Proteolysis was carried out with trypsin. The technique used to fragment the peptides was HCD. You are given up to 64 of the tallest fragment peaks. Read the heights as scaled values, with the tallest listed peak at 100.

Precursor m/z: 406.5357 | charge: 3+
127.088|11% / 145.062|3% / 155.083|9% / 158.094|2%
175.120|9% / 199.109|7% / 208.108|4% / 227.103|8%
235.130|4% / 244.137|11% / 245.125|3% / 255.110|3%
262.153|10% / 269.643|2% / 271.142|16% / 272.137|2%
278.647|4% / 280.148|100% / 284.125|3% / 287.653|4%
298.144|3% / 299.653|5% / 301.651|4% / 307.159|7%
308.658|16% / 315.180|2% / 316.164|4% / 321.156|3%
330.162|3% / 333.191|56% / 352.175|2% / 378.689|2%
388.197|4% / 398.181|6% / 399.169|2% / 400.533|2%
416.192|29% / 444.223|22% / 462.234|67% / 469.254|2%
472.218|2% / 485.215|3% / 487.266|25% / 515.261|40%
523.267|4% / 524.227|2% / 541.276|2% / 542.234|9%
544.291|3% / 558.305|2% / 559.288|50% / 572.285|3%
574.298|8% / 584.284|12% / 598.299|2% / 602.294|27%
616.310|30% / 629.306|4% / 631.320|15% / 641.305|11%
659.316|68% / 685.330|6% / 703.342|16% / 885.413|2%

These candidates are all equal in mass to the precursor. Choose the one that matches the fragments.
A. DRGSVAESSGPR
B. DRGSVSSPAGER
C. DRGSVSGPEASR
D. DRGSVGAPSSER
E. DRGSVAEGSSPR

The answer is DRGSVSGPEASR, option C.

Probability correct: 99%
Annotated peaks: y1 = 175.120, y2 = 262.153, y3 = 333.191, y4 = 462.234, y5 = 559.288, y5^2 = 280.148, y6 = 616.310, y6^2 = 308.658, y7 = 703.342, y7^2 = 352.175, b2 = 272.137, b4 = 416.192, b5 = 515.261, b6 = 602.294, b6^2 = 301.651, b7 = 659.316, b7^2 = 330.162, b8^2 = 378.689, b9 = 885.413, y1-NH3 = 158.094, y2-NH3 = 245.125, y3-H2O = 315.180, y3-NH3 = 316.164, y4-H2O = 444.223, y5-H2O = 541.276, y5-H2O^2 = 271.142, y6-H2O = 598.299, y6-H2O^2 = 299.653, y7-H2O = 685.330, b2-NH3 = 255.110, b4-H2O = 398.181, b4-NH3 = 399.169, b6-H2O = 584.284, b7-H2O = 641.305, b7-H2O^2 = 321.156, a4 = 388.197, a5 = 487.266, a6 = 574.298, a7 = 631.320, precursor-H2O^3 = 400.533, int. GP-CO = 127.088, int. GS = 145.062, int. GP = 155.083, int. PE-CO = 199.109, int. PE = 227.103, int. GPE = 284.125, int. PEA = 298.144